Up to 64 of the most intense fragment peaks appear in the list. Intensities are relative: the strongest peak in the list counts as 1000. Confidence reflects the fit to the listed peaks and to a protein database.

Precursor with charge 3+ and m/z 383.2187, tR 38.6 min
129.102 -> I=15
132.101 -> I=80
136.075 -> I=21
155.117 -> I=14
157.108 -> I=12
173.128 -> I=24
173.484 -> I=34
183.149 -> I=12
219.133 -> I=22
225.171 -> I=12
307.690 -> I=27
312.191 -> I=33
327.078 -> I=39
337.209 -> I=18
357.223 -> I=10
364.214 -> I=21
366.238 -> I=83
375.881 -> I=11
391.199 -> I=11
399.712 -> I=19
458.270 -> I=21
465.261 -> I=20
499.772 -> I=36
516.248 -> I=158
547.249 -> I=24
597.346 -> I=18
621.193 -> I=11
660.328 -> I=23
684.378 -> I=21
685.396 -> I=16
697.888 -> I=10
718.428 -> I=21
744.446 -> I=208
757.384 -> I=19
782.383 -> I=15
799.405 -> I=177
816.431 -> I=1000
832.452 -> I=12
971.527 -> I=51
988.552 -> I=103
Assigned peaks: 132.10 -> y1 +L | 219.13 -> y2 +S | 357.22 -> b3 +RLS | 458.27 -> b4 +T | 307.69 -> b5^2+ +R | 816.43 -> b7 +SD | 465.26 -> b8^2+ +L | 597.35 -> b5-NH3 | 684.38 -> b6-NH3 | 799.41 -> b7-NH3 | 399.71 -> b7-H2O^2+ | 499.77 -> b9-H2O^2+
Putative IDs: {"RLSTRSDLSL": "confident, 99%"}
Matched intensity: 58% | Cleavages seen: 6 of 9 | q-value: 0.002 | From protein: Sorting nexin-18 (SNX18, Q96RF0) | Residues: 194-203 | Neutral mass: 1146.634 Da | Order not fixed by the main ion series: R1-S3, S6-D7

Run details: The origin of the sample is Homo sapiens. Sample details: run type: fraction series; strain: SK-N-MC expressing HLA-A*02:01; material: cells; health: Ewing sarcoma; treatment: untreated; extract: HLA class I peptides (bb7.2 immunoprecipitation); fraction: 7. Digestion protocol: none (no protease). Spectra from Orbitrap Fusion.